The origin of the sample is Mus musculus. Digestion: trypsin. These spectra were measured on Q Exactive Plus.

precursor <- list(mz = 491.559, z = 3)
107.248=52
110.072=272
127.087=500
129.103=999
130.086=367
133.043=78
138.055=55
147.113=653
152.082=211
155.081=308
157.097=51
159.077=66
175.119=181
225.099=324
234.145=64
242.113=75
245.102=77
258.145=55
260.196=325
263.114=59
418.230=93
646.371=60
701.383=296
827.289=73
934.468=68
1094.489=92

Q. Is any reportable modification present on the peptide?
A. Yes (carbamidomethylation on C5 and carbamidomethylation on C8).

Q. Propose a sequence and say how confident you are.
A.
* GPSHC[Carbamidomethyl]AGC[Carbamidomethyl]KEEIK (99%)

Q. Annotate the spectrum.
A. 147.113 = y1, 260.196 = y2, 646.371 = y5, 934.468 = y8, 1094.489 = y9, 155.081 = b2, 242.113 = b3, 827.289 = b8, 129.103 = y1-H2O, 130.086 = y1-NH3, 127.087 = a2, 225.099 = internal SH, 258.145 = internal KE, 110.072 = imm H, 133.043 = imm C(cam)